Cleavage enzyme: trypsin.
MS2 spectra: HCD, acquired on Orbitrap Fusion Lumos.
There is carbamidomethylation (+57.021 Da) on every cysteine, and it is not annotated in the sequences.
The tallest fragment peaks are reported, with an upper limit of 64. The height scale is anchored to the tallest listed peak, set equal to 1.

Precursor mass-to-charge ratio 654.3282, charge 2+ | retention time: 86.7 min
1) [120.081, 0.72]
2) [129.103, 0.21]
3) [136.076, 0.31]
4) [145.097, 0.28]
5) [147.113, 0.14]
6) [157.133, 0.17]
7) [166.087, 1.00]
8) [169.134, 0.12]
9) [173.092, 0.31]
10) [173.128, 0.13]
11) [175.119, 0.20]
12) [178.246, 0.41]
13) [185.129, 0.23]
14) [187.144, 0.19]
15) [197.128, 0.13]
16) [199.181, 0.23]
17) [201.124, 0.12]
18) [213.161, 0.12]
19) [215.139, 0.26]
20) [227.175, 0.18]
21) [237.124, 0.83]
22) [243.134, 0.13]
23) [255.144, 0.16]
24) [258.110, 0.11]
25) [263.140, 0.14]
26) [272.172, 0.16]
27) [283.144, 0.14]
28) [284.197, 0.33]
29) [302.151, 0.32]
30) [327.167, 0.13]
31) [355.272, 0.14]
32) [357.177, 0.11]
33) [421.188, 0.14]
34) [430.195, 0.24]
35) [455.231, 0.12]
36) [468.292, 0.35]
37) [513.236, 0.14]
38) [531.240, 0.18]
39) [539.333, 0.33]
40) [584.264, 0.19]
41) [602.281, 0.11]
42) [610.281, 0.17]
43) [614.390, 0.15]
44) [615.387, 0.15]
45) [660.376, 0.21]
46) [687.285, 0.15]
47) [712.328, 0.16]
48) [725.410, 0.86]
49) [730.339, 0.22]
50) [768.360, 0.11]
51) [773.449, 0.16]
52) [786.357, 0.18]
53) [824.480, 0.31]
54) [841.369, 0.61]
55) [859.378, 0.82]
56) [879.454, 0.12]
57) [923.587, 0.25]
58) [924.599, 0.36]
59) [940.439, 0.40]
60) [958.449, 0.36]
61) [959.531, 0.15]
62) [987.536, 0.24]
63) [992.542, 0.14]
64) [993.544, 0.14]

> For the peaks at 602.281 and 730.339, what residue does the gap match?
A gap of 128.058 fits glutamine (Q), residue mass 128.059.

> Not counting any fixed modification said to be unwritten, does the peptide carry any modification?
No, there is none to report.

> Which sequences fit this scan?
1) TATAADAQEVIAF [99%]

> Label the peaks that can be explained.
Imm-F 120.081, a2 145.097, y1 166.087, b2 173.092, y2 237.124, internal-AAD 258.110, internal-VIA 284.197, b4-H2O 327.167, internal-QEV 357.177, b6-H2O 513.236, b6 531.240, b7-H2O 584.264, b7 602.281, b8-H2O 712.328, b8 730.339, b9-H2O 841.369, b9 859.378, b10-H2O 940.439, b10 958.449

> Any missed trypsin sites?
The peptide contains none.

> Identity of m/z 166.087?
mz=166.087; ion=y1; description=the last residue (F), charge 1+

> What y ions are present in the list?
y1 and y2.

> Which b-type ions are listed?
b2, b6, b7, b8, b9 and b10.